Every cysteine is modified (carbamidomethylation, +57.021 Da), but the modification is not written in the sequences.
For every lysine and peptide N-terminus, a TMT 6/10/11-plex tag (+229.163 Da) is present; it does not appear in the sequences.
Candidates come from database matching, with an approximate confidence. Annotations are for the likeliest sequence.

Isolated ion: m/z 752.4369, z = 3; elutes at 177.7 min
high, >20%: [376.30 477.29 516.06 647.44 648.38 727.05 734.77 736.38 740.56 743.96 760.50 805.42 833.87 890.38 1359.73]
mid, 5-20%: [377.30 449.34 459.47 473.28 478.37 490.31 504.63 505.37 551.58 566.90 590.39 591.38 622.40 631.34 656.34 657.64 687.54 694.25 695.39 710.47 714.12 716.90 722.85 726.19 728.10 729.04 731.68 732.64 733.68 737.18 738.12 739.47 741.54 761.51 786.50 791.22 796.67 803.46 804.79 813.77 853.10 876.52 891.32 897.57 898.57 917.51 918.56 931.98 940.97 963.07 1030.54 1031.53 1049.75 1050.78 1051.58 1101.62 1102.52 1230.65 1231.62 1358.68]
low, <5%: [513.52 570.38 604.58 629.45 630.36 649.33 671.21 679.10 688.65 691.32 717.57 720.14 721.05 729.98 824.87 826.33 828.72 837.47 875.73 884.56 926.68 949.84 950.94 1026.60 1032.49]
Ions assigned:
376.30 y1+
377.30 y1+ 13C
449.34 y6++
477.29 y2+
478.37 y2+ 13C
551.58 b8++
590.39 y3+
591.38 y3+ 13C
629.45 y4-H2O+
647.44 y4+
648.38 y4+ 13C
656.34 b4+
727.05 y11++
739.47 b11-H2O++
760.50 y5+
761.51 y5+ 13C
803.46 b5+
805.42 b12++
833.87 b13++
897.57 y6+
898.57 y6+ 13C
917.51 b6+
940.97 b15++
1030.54 b7+
1101.62 b8+
1230.65 b9+
1358.68 b10+
Sequences that fit: {"LQNAFNLAEQHLGLTK": "99%"}
Formula: C96[13C]8H169N25[15N]2O28
Calculated monoisotopic mass: 2254.2839 Da
Precursor error: +2.2 ppm
Explained intensity: 45%
Bond coverage: 12 of 15
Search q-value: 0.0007
Taxon: Homo sapiens
Measured neutral mass: 2254.289 Da
Specificity: one end was not made by the enzyme
Order not fixed by the main ion series: L1-A4

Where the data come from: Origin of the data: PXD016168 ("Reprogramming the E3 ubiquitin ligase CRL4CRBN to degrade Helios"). The biological source of the sample is Homo sapiens. Recorded for this sample: run type: fraction series; strain: Jurkat; material: cells; health: T-cell acute lymphoblastic leukemia cell line; time: 4 hours; tmt channels: vehicle (DMSO) x3, ALV1 1 µM, ALV2 1 µM; fraction: 5. The enzyme used for digestion was trypsin. Mass spectrometer: Orbitrap Fusion Lumos. Fragmentation method: CID. Low-resolution MS/MS; allow 0.5 m/z on fragment masses.